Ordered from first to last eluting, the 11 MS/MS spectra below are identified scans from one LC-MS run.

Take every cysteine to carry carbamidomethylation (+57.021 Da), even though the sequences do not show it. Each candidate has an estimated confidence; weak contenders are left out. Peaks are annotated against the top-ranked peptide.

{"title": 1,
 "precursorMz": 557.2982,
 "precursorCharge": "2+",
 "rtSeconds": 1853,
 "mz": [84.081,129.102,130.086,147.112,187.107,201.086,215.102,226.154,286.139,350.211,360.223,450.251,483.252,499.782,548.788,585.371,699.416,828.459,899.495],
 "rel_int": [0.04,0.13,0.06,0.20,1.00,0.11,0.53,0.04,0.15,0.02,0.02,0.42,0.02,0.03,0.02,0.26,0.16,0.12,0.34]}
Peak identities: 84.081 [Imm-K-NH3], 129.102 [y1-H2O], 130.086 [y1-NH3], 147.112 [y1], 187.107 [a2], 201.086 [int AE], 215.102 [b2], 226.154 [int PK], 286.139 [b3], 350.211 [y6++], 360.223 [y3], 450.251 [y8++], 499.782 [y9++], 548.788 [prec-NH3++], 585.371 [y5], 699.416 [y6], 828.459 [y7], 899.495 [y8]
Candidates: {"DVAENPKNVK": "99%"}
Modified residues: none
Chemical formula: C47H80N14O17
Error: -0.7 ppm
Precursor neutral mass: 1112.582 Da
Order not shown by the fragments: P6-K7, N8-V9

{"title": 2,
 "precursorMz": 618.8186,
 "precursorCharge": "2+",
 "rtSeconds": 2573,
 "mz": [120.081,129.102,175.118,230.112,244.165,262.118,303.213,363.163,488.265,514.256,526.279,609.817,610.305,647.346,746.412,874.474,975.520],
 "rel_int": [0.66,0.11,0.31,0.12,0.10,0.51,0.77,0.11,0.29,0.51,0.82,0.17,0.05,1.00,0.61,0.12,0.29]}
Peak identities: 120.081 [Imm-F], 175.118 [y1], 230.112 [int TQ], 262.118 [b2], 303.213 [y2], 363.163 [b3], 488.265 [y9++], 609.817 [prec-H2O++], 610.305 [prec-NH3++], 647.346 [y6], 746.412 [y7], 874.474 [y8], 975.520 [y9]
Candidates: {"FNTQVGTADKR": "99%"}
Modified residues: none
Chemical formula: C52H85N17O18
Error: -2.6 ppm
Precursor neutral mass: 1235.623 Da
Order not shown by the fragments: F1-N2, G6-D9

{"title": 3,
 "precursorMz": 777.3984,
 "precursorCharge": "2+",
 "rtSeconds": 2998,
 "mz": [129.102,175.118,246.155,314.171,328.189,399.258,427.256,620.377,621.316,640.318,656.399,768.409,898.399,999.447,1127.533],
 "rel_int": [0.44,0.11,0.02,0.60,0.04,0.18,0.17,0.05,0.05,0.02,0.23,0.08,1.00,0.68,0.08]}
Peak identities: 175.118 [y1], 314.171 [b3], 399.258 [a4], 427.256 [b4], 656.399 [b6], 898.399 [y8], 999.447 [y9], 1127.533 [y10]
Candidates: {"VVDLKTPGSEESHR": "90%"}
Modified residues: none
Chemical formula: C65H108N20O24
Error: -1.5 ppm
Precursor neutral mass: 1552.782 Da
Order not shown by the fragments: V1-D3, P7-H13

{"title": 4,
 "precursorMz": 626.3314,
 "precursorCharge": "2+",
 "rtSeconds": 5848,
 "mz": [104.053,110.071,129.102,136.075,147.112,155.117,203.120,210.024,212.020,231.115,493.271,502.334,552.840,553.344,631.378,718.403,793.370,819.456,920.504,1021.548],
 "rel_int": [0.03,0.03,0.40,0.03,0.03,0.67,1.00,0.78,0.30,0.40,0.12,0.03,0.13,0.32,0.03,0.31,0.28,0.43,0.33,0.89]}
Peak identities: 104.053 [Imm-M], 203.120 [a2], 231.115 [b2], 502.334 [y4], 631.378 [y5], 718.403 [y6], 819.456 [y7], 920.504 [y8], 1021.548 [y9]
Candidates: {"VMTTTSELITR": "99%"}
Modified residues: none
Chemical formula: C52H94N14O19S
Error: -4.6 ppm
Precursor neutral mass: 1250.648 Da
Order not shown by the fragments: V1-M2, L8-R11

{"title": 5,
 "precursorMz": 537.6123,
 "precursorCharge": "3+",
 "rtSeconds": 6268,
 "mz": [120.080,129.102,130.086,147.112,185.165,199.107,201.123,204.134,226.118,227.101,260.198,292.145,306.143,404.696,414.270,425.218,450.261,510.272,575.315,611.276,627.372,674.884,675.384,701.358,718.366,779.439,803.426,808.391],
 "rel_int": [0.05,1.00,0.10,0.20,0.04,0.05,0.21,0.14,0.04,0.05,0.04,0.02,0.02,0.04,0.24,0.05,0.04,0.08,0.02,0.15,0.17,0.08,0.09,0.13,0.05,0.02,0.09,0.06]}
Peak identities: 120.080 [Imm-F], 129.102 [y1-H2O], 130.086 [y1-NH3], 147.112 [y1], 404.696 [y7++], 575.315 [b5], 803.426 [b7], 808.391 [y7]
Candidates: {"KAFLDLDPSNPEHK": "90%"}
Modified residues: none
Chemical formula: C72H111N19O23
Error: +3.1 ppm
Precursor neutral mass: 1609.815 Da
Order not shown by the fragments: K1-D5, L6-D7, P8-H13

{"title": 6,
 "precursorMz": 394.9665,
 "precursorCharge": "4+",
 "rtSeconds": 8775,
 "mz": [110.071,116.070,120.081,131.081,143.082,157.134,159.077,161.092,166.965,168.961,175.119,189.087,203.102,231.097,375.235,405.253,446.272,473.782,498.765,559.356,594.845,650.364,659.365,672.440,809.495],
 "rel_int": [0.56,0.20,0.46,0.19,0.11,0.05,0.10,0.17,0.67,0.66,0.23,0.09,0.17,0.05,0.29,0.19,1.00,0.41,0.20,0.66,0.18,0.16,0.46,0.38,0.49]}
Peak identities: 110.071 [Imm-H], 131.081 [a2], 159.077 [b2], 161.092 [int ST-CO], 175.119 [y1], 189.087 [int ST], 203.102 [int TE-CO], 231.097 [int TE], 375.235 [y3], 405.253 [y7++], 446.272 [y4], 473.782 [y8++], 559.356 [y5], 594.845 [y10++], 650.364 [y11-H2O++], 659.365 [y11++], 672.440 [y6], 809.495 [y7]
Candidates: {"ASTEEIHHIIASLR": "99%"}
Modified residues: none
Chemical formula: C68H113N21O22
Error: -0.0 ppm
Precursor neutral mass: 1575.837 Da
Order not shown by the fragments: A1-S2, E5-I6, S12-L13

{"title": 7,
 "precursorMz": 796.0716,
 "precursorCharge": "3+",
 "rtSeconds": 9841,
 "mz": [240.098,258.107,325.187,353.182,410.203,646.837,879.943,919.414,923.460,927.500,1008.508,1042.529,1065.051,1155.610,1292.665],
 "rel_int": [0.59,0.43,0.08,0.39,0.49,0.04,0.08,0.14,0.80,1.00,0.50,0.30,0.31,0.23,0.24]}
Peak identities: 240.098 [b2-H2O], 258.107 [b2], 353.182 [b3-H2O], 410.203 [b4-H2O], 646.837 [y10++], 879.943 [y14++], 923.460 [y15++], 927.500 [y7], 1008.508 [y17++], 1042.529 [y8], 1065.051 [y18++], 1155.610 [y9], 1292.665 [y10]
Candidates: {"EQLGISTTTYHLDPEYLHIR": "90%"}
Modified residues: none
Chemical formula: C107H164N28O34
Error: -1.5 ppm
Precursor neutral mass: 2385.193 Da
Order not shown by the fragments: E1-Q2, G4-I5, T7-Y10, P14-R20

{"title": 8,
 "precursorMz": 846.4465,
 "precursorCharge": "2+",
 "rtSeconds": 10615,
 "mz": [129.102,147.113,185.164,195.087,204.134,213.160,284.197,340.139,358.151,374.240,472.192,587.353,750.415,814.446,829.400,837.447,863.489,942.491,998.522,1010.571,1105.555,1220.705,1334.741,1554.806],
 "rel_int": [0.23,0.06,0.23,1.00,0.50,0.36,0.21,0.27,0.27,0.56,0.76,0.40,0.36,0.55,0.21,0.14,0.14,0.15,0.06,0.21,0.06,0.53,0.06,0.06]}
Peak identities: 129.102 [y1-H2O], 147.113 [y1], 195.087 [b2], 204.134 [y2], 340.139 [b3-H2O], 358.151 [b3], 374.240 [y4], 472.192 [b4], 587.353 [y7], 750.415 [y8], 829.400 [b7], 837.447 [prec-H2O++], 863.489 [y9], 942.491 [b8], 1010.571 [y10], 1105.555 [b9], 1220.705 [y12], 1334.741 [y13]
Candidates: {"HGYNPLFLYGGVGLGK": "99%"}
Modified residues: none
Chemical formula: C81H118N20O20
Error: -2.8 ppm
Precursor neutral mass: 1690.878 Da
Order not shown by the fragments: H1-G2, P5-L6, G10-V12, G13-L14

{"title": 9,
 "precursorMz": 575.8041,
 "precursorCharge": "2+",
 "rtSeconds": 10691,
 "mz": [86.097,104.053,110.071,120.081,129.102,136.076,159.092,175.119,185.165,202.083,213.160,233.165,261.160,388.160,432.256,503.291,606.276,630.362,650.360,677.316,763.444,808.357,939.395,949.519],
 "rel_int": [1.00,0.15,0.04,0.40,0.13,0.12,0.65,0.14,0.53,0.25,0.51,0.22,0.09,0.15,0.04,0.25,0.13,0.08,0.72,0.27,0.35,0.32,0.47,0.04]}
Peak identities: 86.097 [Imm-L/I], 120.081 [Imm-F], 159.092 [Imm-W], 175.119 [y1], 202.083 [b2], 233.165 [int LF-CO], 261.160 [int LF], 388.160 [b3], 432.256 [y4], 503.291 [y5], 650.360 [y6], 763.444 [y7], 949.519 [y8]
Candidates: {"SNWLFAGSLR": "99%"}
Modified residues: none
Chemical formula: C53H79N15O14
Error: +0.5 ppm
Precursor neutral mass: 1149.594 Da
Order not shown by the fragments: S1-N2, G7-L9
Likely interfering peptide: VLMMAWMNR, 2+, precursor 576.28. Ions: 213.160 [b2], 606.276 [y4], 677.316 [y5], 808.357 [y6], 939.395 [y7]

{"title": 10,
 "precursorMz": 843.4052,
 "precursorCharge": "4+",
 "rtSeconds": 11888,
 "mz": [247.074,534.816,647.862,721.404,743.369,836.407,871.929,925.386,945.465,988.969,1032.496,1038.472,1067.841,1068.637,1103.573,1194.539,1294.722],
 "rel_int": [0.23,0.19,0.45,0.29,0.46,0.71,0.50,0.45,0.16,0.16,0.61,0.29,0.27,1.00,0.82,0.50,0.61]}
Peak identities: 743.369 [y15++], 836.407 [y16++], 871.929 [y17++], 945.465 [y18++], 988.969 [y19++], 1032.496 [y20++], 1103.573 [y11], 1194.539 [b12]
Candidates: {"AVENGADHIDTAISSFAWGTSHPGTESMVAALK": "90%"}
Modified residues: none
Chemical formula: C146H224N40O50S
Error: -0.6 ppm
Precursor neutral mass: 3369.592 Da
Order not shown by the fragments: A1-A12, G19-H22, P23-K33

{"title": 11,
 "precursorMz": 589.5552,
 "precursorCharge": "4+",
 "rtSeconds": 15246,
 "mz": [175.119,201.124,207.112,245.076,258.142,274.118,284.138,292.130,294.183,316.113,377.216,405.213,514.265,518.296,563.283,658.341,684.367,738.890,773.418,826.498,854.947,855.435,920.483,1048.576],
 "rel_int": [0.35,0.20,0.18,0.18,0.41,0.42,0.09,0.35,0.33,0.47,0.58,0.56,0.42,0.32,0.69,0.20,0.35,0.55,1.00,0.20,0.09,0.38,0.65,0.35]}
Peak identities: 207.112 [a2], 245.076 [int DE], 258.142 [y2-H2O], 274.118 [b3-H2O], 292.130 [b3], 316.113 [int DEA], 377.216 [a4], 405.213 [b4], 518.296 [b5], 563.283 [y4], 738.890 [y12++], 773.418 [y6], 854.947 [y14++], 920.483 [y7], 1048.576 [y8]
Candidates: {"FSGLIETMDEAIKFPIWTEK": "90%"}
Modified residues: none
Chemical formula: C110H167N23O32S
Error: +2.1 ppm
Precursor neutral mass: 2354.192 Da
Order not shown by the fragments: F1-G3, T7-M8, D9-I12, P15-I16, W17-K20

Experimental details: organism=Pseudomonas putida KT2440. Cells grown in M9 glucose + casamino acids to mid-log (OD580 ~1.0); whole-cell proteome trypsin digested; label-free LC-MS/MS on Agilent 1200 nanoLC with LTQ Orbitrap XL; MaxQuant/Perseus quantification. Conditions of this sample: strain: PaW85 (KT2440 isogenic); material: whole cells; genotype: wild type; medium: M9 glucose + casamino acids; time: mid-log phase. Enzymatic digestion was performed using trypsin. Spectra were acquired on LTQ Orbitrap XL.